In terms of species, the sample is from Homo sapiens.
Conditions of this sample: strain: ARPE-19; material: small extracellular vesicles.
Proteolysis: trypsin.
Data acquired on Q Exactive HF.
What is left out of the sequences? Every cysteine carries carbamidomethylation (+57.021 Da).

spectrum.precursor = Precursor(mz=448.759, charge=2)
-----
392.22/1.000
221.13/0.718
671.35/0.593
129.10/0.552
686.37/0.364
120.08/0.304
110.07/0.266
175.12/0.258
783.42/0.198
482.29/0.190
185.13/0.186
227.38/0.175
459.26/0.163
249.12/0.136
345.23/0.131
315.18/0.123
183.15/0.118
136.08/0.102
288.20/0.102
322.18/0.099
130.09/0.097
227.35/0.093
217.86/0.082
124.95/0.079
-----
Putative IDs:
- LPGFHGLR (confidence 99%)
Mods: none | Elemental formula: C42H65N13O9 | Calculated monoisotopic mass: 895.5028 Da | Bond coverage: 7 of 7 | Organism: Homo sapiens | Measured neutral mass: 895.503 Da | Order not fixed by the main ion series: none
Matched peaks: 392.22 [y7^2+], 686.37 [y6], 120.08 [F immonium], 110.07 [H immonium], 175.12 [y1], 783.42 [y7], 482.29 [y4], 345.23 [y3], 315.18 [y5^2+], 183.15 [a2], 288.20 [y2]